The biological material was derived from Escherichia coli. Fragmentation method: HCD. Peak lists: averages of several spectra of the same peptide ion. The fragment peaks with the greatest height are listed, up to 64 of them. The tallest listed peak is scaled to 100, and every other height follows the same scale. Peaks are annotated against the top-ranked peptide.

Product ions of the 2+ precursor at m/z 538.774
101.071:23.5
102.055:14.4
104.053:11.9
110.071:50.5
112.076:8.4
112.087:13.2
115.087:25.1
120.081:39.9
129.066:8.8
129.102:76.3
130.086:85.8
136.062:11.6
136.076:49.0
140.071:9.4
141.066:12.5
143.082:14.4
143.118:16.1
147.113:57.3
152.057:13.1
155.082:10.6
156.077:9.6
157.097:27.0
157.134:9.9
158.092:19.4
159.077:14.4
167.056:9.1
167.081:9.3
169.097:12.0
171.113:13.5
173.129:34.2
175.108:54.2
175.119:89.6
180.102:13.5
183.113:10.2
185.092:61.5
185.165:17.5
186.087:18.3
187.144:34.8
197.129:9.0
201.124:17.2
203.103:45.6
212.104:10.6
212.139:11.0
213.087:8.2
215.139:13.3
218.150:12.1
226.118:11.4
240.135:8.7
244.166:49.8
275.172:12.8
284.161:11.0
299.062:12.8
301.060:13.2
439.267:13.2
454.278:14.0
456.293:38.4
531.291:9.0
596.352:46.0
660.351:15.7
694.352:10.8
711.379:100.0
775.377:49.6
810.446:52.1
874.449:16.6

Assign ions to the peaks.
175.119 y1 +R | 456.293 y4 +PAL | 660.351 y6 +GM(ox) | 775.377 y7 +N(deam) | 874.449 y8 +V | 203.103 b2 +TT | 158.092 y1-NH3 | 439.267 y4-NH3 | 596.352 y6-CH4SO | 711.379 y7-CH4SO | 810.446 y8-CH4SO | 185.092 b2-H2O | 284.161 b3-H2O | 175.108 a2 | 104.053 immonium M | 112.087 immonium R-NH3

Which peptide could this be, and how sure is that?
TTVN(deam)GM(ox)PALR 99%

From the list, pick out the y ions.
y1, y4, y6, y7 and y8.

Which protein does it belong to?
Leucine--tRNA ligase (leuS, P07813), residues 476 to 485.

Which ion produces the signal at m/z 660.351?
Assignment for m/z 660.351: y6, i.e. the last 6 residues (GMPALR), charge 1+.

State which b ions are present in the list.
b2.